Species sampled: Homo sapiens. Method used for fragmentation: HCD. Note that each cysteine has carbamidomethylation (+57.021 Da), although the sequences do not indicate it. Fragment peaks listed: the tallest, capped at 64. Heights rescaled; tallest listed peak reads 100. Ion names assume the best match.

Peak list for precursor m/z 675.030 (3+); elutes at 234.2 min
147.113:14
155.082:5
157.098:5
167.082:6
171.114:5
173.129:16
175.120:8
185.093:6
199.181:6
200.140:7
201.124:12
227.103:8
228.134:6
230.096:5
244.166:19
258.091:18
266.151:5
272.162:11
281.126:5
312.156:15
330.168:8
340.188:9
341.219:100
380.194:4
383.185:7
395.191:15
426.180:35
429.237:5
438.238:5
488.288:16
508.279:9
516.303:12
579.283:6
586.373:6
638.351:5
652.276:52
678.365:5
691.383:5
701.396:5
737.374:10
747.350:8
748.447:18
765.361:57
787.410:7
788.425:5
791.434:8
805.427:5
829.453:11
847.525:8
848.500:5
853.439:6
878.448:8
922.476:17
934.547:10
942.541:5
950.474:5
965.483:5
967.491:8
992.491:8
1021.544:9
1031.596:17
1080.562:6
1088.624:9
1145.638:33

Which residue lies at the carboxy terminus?
Residue: lysine (K).

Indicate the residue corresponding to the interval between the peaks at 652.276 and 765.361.
The distance between the peaks is 113.085, which fits the residue mass of leucine or isoleucine (L/I), 113.084.

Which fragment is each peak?
147.113: y1; 155.082: internal GP; 157.098: internal PS-CO; 167.082: internal PS-H2O; 171.114: y3 2+; 185.093: internal PS; 227.103: internal PE; 228.134: internal LGG; 230.096: a2; 244.166: y2; 258.091: b2; 266.151: internal PAP; 340.188: internal PEL; 341.219: y3; 395.191: internal PAPE; 426.180: b4; 488.288: y4; 508.279: internal PAPEL; 516.303: y9 2+; 652.276: b6; 691.383: internal PSVFLF; 747.350: b7-H2O; 748.447: y6; 765.361: b7; 878.448: b8; 934.547: y8; 992.491: b10; 1031.596: y9; 1088.624: y10; 1145.638: y11

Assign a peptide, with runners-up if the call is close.
PCPAPELLGGPSVFLFPPK
Estimated probability: 0.99

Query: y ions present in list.
y1, y2, y3, y4, y6, y8, y9, y10 and y11.